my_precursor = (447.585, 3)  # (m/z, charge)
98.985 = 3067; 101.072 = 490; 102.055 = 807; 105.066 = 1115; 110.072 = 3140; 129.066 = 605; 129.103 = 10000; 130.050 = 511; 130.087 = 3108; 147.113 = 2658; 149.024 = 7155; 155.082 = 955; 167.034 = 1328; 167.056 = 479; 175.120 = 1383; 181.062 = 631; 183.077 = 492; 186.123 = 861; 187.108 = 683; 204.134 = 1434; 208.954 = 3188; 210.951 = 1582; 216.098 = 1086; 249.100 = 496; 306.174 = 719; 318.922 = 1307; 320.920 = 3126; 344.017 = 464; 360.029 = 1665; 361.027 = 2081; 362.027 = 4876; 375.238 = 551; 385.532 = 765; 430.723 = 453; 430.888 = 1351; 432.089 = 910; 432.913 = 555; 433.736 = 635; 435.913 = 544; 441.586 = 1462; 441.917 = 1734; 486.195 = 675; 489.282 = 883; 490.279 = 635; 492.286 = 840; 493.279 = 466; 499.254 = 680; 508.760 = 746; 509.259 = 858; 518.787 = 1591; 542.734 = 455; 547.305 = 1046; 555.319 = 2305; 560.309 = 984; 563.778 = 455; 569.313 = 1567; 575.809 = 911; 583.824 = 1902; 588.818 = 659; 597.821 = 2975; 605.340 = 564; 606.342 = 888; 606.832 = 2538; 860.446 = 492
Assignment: NSRPRPASLGTGK (99%)
Modifications: none
Molecular formula: C55H97N21O18
Precursor neutral mass: 1339.733 Da
Peak assignments:
ion	m/z
y1-H2O	129.10
y1-NH3	130.09
y1	147.11
y2-H2O	186.12
y2-NH3	187.11
y2	204.13
int(GTG)	216.10
b5++	306.17
b8++	433.74
parent-H2O+++	441.59
parent-H2O+++ isotope	441.92
b9++	490.28
y10++	492.29
b10++	518.79
b11-H2O++	560.31
b11++	569.31
b12-H2O++	588.82
b12++	597.82
y12-NH3++	605.34

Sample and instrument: Organisms in this study: Homo sapiens and Mus musculus. Protein cleavage by trypsin. The measurements were made on Q Exactive.